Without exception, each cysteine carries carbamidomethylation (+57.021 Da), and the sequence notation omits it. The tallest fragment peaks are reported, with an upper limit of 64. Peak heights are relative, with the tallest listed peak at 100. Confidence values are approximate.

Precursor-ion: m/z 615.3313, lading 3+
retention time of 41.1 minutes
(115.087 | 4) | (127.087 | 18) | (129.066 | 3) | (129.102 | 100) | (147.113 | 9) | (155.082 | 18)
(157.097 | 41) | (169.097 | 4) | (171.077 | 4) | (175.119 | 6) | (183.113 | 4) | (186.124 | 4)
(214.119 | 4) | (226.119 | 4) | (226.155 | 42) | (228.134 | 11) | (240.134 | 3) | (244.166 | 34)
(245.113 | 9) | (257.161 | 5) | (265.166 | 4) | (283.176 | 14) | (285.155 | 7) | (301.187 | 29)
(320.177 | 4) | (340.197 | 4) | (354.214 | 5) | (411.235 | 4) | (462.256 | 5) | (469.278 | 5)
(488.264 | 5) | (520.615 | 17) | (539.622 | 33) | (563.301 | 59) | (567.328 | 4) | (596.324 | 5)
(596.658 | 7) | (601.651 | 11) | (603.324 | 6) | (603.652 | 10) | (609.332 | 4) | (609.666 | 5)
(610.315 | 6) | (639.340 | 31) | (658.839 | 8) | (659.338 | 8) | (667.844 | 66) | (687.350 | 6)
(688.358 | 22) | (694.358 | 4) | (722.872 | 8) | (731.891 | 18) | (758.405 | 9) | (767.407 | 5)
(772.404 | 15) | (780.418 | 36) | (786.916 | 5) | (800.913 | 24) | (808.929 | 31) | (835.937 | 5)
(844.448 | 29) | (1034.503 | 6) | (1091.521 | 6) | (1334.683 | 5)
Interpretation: GVAGPKGPAGERGSPGPAGPK, probability 99%
Mods: none | Error: +1.1 ppm | Explained intensity: 84% | Backbone bonds with an ion: 13 of 20 | Neutral mass: 1842.972 Da | Order not shown by the fragments: P8-E11, G13-G16, P17-A18
Labelled peaks:
mz,ion
127.087,int. GP-CO
129.066,int. AG
129.102,a2+
147.113,y1+
155.082,int. GP
157.097,b2+
169.097,int. PA
186.124,int. KG
226.119,int. AGP
226.155,y2-H2O+
228.134,b3+
244.166,y2+
257.161,a4+
283.176,y3-H2O+
285.155,b4+
301.187,y3+
340.197,int. GPKG
354.214,y4-H2O+
462.256,y10++
469.278,y5+
539.622,y18+++
563.301,y19+++
567.328,b7+
596.324,y20+++
596.658,y20+++ isotope
609.332,prec-H2O+++
609.666,prec-H2O+++ isotope
639.340,y14++
658.839,y15-H2O++
659.338,y15-NH3++
667.844,y15++
688.358,b16++
731.891,y16++
767.407,y9+
772.404,b18++
780.418,y17++
800.913,b19++
808.929,y18++
835.937,y19-NH3++
844.448,y19++
1334.683,y15+

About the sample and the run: The material is from Homo sapiens. Archaeological human dental calculus was analysed by shotgun proteomics to detect the milk whey protein beta-lactoglobulin as a direct, species-specific biomarker of dairy consumption. Individuals from many historic populations spanning the Bronze Age to the 19th century were surveyed. This dataset holds the Q Exactive runs of calculus extracts together with extraction and instrument blanks. The sample: method: Q Exactive, nanoUPLC C18, data-dependent MS/MS; material: archaeological dental calculus; extract: FASP tryptic peptides. Fragment ions were generated by HCD.